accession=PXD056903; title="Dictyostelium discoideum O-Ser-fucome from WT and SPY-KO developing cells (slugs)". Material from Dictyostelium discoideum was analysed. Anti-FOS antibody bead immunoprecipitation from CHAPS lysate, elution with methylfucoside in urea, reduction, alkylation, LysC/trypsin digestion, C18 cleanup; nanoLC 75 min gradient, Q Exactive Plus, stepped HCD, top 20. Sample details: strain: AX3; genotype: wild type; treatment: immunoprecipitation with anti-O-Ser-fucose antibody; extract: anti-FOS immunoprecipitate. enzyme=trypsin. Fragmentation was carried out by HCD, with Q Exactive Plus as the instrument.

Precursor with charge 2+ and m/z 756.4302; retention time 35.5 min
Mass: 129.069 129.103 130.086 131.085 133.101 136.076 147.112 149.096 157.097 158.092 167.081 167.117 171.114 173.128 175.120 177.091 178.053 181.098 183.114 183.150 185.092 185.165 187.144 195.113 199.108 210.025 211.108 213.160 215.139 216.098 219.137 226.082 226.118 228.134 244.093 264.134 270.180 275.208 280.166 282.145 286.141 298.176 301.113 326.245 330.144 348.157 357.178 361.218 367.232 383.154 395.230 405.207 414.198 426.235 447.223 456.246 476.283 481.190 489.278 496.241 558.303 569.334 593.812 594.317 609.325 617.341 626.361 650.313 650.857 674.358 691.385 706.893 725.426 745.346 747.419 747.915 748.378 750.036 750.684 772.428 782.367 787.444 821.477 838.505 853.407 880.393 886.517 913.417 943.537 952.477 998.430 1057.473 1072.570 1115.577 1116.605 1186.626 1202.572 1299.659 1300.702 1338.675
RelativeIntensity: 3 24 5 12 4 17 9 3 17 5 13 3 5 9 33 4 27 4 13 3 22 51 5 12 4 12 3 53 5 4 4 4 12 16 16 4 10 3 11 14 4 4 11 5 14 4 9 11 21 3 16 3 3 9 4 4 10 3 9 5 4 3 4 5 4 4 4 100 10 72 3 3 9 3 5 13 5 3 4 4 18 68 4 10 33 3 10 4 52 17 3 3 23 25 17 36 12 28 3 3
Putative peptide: LVINEGVLGQQSVR
Posterior probability: 99%
Molecular formula: C65H114N20O21
Monoisotopic mass: 1510.8467 Da
Precursor mass error: -0.6 ppm
Cleavages seen: 11 of 13
Protein's organism: Dictyostelium discoideum
Fragment assignments:
m/z 158.092: y1-NH3
m/z 175.120: y1
m/z 185.165: a2
m/z 213.160: b2
m/z 270.180: internal GVL
m/z 286.141: internal EGV
m/z 301.113: internal NEG
m/z 326.245: b3
m/z 357.178: internal INE
m/z 361.218: y3
m/z 414.198: internal INEG
m/z 456.246: internal VINE
m/z 489.278: y4
m/z 569.334: b5
m/z 593.812: y11^2
m/z 594.317: y11^2 13C
m/z 609.325: b6-NH3
m/z 617.341: y5
m/z 626.361: b6
m/z 674.358: y6
m/z 691.385: y13-NH3^2
m/z 725.426: b7
m/z 747.419: parent-H2O^2
m/z 747.915: parent-NH3^2
m/z 787.444: y7
m/z 821.477: b8-NH3
m/z 838.505: b8
m/z 886.517: y8
m/z 943.537: y9
m/z 1072.570: y10
m/z 1186.626: y11
Likely also present: ITPSYVAFTETER, 2+, precursor 757.38. Ions: b2 215.139, y3 405.207, y6 782.367, y7 853.407, y8 952.477, y10 1202.572